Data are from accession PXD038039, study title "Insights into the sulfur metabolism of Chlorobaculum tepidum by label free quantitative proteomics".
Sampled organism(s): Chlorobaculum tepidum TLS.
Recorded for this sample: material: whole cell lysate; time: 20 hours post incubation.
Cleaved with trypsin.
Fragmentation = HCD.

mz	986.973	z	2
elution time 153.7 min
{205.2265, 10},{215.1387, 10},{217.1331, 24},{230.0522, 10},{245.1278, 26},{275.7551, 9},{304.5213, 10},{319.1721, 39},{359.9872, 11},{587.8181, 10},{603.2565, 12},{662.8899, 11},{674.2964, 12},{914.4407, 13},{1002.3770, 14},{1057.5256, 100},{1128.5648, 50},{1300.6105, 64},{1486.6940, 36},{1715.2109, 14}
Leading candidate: IEPFWGDAPGELLNDGSR
Estimated confidence: 0.90
Modifications: none
Formula: C88H129N23O29
Monoisotopic mass: 1971.9327 Da
Intensity explained: 77%
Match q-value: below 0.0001
Source protein: magnesium chelatase (bchH-1, Q8KB39)
Residues: 502-519
Order taken from the database: I1-F4, G6-D7, P9-D15, G16-R18
Fragment assignments: 1057.5256 y10+, 1300.6105 y13+, 1128.5648 y11+, 319.1721 y3+, 1486.6940 y14+, 245.1278 int(PF), 217.1331 int(PF-CO), 674.2964 int(PFWGDA), 603.2565 int(PFWGD), 215.1387 a2+